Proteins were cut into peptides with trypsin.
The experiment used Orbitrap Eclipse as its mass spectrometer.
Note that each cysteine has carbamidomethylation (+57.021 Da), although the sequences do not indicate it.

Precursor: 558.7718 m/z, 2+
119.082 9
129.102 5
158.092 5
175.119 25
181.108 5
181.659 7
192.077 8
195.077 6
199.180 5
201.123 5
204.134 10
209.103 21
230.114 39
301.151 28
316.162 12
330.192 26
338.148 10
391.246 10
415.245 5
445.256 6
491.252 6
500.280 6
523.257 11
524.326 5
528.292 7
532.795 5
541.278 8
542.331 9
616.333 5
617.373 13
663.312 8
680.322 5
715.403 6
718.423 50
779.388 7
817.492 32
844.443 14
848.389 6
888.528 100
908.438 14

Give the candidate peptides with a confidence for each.
* AHEVTM[Oxidation]LDGK	98%

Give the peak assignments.
y2 204.134
y6 680.322
y7 779.388
y8 908.438
y9^2+ 523.257
b2 209.103
b3 338.148
y1-18 129.102
y3-18 301.151
y6-64 616.333
y6-17 663.312
y8-64 844.443
y9-64^2+ 491.252
a2 181.108
Likely also present: TQAVTSNLKR/2 at m/z 559.32, with y1 175.119, b2 230.114, y5 617.373, y6 718.423, y7 817.492, y8 888.528